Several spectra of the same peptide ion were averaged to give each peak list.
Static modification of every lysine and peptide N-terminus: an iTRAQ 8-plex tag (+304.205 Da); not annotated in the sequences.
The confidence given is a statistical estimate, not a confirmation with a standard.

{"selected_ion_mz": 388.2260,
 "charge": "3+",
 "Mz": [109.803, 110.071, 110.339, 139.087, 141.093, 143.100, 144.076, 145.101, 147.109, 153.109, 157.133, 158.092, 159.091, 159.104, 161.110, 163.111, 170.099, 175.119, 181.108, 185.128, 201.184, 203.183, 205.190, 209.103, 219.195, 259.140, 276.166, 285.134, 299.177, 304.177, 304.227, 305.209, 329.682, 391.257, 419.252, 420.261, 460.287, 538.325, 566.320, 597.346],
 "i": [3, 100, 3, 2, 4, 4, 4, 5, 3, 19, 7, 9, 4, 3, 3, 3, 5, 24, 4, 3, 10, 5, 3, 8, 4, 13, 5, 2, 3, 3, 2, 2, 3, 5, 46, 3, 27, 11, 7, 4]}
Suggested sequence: NFHALTR (99%)
Modifications: only the fixed ones; Formula: C45[13C]7H83N16[15N]O13; Theoretical neutral mass: 1161.6561 Da; Share of listed intensity explained: 75%; Source protein: Malate dehydrogenase [NADP], chloroplastic (At5g58330, Q8H1E2); Location: 246-252; Protein's organism: Arabidopsis thaliana; Residues whose order the peaks leave open: A4-L5
Labelled peaks: 110.07: imm H, 157.13: internal AL-CO, 158.09: y1-NH3, 175.12: y1, 181.11: internal HA-CO, 185.13: internal AL, 209.10: internal HA, 259.14: y2-NH3, 276.17: y2, 285.13: internal FH, 299.18: y5 2+, 305.21: tag ion, 391.26: a1, 419.25: b1, 420.26: b1 M+1, 460.29: y4, 538.33: a2, 566.32: b2, 597.35: y5

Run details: Taxon: Arabidopsis thaliana. Fragmented by HCD.